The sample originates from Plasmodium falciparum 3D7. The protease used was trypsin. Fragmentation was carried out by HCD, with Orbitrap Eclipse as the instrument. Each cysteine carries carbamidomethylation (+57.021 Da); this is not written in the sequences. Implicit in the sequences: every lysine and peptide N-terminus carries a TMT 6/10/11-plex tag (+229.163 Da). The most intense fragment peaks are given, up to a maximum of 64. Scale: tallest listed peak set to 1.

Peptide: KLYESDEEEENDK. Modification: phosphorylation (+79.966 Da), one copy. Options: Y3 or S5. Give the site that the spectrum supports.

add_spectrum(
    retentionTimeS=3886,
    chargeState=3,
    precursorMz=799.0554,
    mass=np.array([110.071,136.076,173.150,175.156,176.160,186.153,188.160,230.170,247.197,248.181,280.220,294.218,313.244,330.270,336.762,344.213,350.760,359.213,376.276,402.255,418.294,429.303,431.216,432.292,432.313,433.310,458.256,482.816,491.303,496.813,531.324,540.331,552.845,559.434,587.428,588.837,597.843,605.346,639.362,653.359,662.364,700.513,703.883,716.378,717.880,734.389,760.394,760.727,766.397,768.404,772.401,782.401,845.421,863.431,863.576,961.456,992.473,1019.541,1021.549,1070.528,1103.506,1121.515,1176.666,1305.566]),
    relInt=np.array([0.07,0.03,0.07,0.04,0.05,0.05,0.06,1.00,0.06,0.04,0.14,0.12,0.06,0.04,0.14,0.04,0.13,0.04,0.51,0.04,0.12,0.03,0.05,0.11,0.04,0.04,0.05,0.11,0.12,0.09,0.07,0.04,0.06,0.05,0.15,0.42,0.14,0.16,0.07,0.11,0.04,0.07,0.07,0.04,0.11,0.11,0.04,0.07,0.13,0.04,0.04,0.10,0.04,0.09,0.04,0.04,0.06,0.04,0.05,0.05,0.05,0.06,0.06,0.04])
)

Ion evidence (b3++ at 432.292, b4++ at 496.813 and b3 at 863.576) fits S5, not Y3. S5 bears the modification, and the peptide is KLYES[Phospho]DEEEENDK.

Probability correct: 99%
What each peak is: 376.28: y1; 491.30: y2; 605.35: y3; 734.39: y4; 863.43: y5; 992.47: y6; 1121.52: y7; 587.43: b1; 294.22: b1++; 700.51: b2; 350.76: b2++; 863.58: b3; 432.29: b3++; 496.81: b4++; 716.38: y4-H2O; 845.42: y5-H2O; 1103.51: y7-H2O; 1305.57: y9-H3PO4; 531.32: b5-H3PO4++; 1176.67: b6-H3PO4; 588.84: b6-H3PO4++; 653.36: b7-H3PO4++; 717.88: b8-H3PO4++; 782.40: b9-H3PO4++; 961.46: b12-H3PO4++; 559.43: a1; 766.40: precursor-H3PO4+++; 136.08: imm. Y; 230.17: tag ion